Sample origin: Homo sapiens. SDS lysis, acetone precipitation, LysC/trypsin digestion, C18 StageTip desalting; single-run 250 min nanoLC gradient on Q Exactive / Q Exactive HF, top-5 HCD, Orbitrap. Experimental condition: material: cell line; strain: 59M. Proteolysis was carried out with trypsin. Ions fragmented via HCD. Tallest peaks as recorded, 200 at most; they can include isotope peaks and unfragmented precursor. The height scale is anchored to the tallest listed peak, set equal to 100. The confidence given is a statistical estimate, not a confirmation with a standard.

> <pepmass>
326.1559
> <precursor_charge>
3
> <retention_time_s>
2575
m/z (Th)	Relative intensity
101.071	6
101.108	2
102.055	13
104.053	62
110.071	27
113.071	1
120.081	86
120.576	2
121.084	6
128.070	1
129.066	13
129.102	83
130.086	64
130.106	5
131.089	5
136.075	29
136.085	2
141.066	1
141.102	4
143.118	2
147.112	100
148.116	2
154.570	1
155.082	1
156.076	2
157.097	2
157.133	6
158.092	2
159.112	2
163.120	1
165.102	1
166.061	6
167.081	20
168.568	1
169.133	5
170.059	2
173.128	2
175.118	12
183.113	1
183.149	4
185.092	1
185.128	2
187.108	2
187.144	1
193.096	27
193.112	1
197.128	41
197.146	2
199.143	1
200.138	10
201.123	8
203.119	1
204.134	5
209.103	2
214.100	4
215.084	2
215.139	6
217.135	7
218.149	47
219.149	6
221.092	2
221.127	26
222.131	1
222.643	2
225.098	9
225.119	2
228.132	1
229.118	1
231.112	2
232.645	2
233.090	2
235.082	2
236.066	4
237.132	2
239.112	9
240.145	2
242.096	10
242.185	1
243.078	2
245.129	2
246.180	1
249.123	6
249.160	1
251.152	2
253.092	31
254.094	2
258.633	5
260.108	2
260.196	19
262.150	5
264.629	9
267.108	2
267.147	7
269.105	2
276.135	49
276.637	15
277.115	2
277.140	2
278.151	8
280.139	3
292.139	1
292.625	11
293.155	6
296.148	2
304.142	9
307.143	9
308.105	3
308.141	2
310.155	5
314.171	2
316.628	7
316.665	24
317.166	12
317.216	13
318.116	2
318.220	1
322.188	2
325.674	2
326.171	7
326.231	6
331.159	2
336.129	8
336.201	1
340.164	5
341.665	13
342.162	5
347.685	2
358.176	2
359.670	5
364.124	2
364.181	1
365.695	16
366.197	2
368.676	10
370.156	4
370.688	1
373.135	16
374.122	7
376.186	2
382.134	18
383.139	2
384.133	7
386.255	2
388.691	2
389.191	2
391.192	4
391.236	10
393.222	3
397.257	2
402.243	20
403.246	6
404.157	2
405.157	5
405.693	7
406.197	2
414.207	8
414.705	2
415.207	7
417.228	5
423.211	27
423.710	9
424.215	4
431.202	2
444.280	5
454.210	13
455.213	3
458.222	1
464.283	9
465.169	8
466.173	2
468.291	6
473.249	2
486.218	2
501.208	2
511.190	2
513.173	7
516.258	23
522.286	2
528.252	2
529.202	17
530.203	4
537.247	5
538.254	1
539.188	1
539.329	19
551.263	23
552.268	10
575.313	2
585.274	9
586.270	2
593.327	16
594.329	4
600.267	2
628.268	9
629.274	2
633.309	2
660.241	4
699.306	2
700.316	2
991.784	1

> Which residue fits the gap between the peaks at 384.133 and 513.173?
Observed 129.040, residue mass 129.043, matched to glutamate (E).

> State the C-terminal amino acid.
Lysine, i.e. K.

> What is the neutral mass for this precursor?
975.446 Da, the result of (m/z minus 1.00728) times 3.

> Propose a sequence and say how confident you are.
1. MDHEFVAK | 99%

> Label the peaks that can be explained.
m/z 147.112: y1
m/z 120.081: imm(F)
m/z 129.102: y1-H2O
m/z 130.086: y1-NH3
m/z 104.053: imm(M)
m/z 218.149: y2
m/z 423.211: y7 2+
m/z 110.071: imm(H)
m/z 382.134: int(DHE)
m/z 529.202: int(DHEF)
m/z 593.327: y5
m/z 365.695: y6 2+
m/z 317.216: y3
m/z 102.055: imm(E)
m/z 200.138: y2-H2O
m/z 464.283: y4
m/z 423.710: y7 2+ isotope
m/z 414.207: y7-H2O 2+
m/z 201.123: y2-NH3
m/z 384.133: b3
m/z 513.173: b4
m/z 121.084: imm(F) isotope
m/z 131.089: y1-NH3 isotope
m/z 130.106: y1-H2O isotope
m/z 660.241: b5
m/z 424.215: y7 2+ 2nd isotope
m/z 530.203: int(DHEF) isotope
m/z 594.329: y5 isotope
m/z 148.116: y1 isotope
m/z 364.124: int(DHE-H2O)
m/z 383.139: int(DHE) isotope
m/z 101.108: imm(K)
m/z 159.112: y3 2+
m/z 358.176: int(EFV-H2O)
m/z 376.186: int(EFV)
m/z 366.197: y6 2+ isotope
m/z 232.645: y4 2+
m/z 575.313: y5-H2O
m/z 318.220: y3 isotope

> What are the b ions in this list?
b3, b4 and b5.

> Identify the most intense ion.
That peak, m/z 147.112, is y1: the last residue (K), charge 1+.